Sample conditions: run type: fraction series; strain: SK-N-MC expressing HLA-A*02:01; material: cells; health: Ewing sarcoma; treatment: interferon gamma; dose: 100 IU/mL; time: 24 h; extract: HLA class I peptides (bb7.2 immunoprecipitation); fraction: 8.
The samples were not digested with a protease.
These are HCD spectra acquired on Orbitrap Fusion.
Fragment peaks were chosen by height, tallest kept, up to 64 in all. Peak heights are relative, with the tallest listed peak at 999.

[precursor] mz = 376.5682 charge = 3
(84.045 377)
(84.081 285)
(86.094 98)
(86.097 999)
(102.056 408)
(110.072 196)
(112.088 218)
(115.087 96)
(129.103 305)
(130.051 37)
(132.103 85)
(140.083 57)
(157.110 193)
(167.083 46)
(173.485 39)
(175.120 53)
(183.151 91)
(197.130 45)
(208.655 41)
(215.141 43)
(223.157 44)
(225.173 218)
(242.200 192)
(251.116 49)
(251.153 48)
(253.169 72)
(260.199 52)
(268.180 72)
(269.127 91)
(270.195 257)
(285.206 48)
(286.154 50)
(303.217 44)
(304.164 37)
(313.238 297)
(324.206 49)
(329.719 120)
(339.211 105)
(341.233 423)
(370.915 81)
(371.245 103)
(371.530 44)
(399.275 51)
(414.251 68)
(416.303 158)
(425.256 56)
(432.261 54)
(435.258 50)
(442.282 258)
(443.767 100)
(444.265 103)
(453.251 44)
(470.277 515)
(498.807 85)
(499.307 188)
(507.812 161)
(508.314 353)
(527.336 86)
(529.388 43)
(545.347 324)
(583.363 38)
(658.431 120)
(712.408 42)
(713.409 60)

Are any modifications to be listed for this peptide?
No modification to report.

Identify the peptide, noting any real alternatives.
RLAELERKL (high, 99%)

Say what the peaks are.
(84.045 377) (imm(E-H2O))
(84.081 285) (imm(K-NH3))
(86.094 98) (?)
(86.097 999) (imm(L/I))
(102.056 408) (imm(E))
(110.072 196) (?)
(112.088 218) (imm(R-NH3))
(115.087 96) (?)
(129.103 305) (?)
(130.051 37) (?)
(132.103 85) (y1)
(140.083 57) (?)
(157.110 193) (?)
(167.083 46) (?)
(173.485 39) (?)
(175.120 53) (?)
(183.151 91) (?)
(197.130 45) (?)
(208.655 41) (y3++)
(215.141 43) (?)
(223.157 44) (?)
(225.173 218) (?)
(242.200 192) (a2)
(251.116 49) (?)
(251.153 48) (?)
(253.169 72) (b2-NH3)
(260.199 52) (y2)
(268.180 72) (?)
(269.127 91) (?)
(270.195 257) (b2)
(285.206 48) (internal RK)
(286.154 50) (internal ER)
(303.217 44) (?)
(304.164 37) (?)
(313.238 297) (a3)
(324.206 49) (b3-NH3)
(329.719 120) (y5++)
(339.211 105) (?)
(341.233 423) (b3)
(370.915 81) (?)
(371.245 103) (?)
(371.530 44) (?)
(399.275 51) (y3-NH3)
(414.251 68) (internal ERK)
(416.303 158) (y3)
(425.256 56) (?)
(432.261 54) (?)
(435.258 50) (?)
(442.282 258) (a4)
(443.767 100) (?)
(444.265 103) (?)
(453.251 44) (b4-NH3)
(470.277 515) (b4)
(498.807 85) (b8++)
(499.307 188) (?)
(507.812 161) (?)
(508.314 353) (?)
(527.336 86) (y4-H2O)
(529.388 43) (?)
(545.347 324) (y4)
(583.363 38) (b5)
(658.431 120) (y5)
(712.408 42) (b6)
(713.409 60) (?)

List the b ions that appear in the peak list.
b2, b3, b4, b5, b6 and b8.

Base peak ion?
What appears at m/z 86.097 is imm(L/I), namely the immonium ion of leucine or isoleucine.

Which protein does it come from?
F-box only protein 28 (FBXO28, Q9NVF7), residues 316 to 324.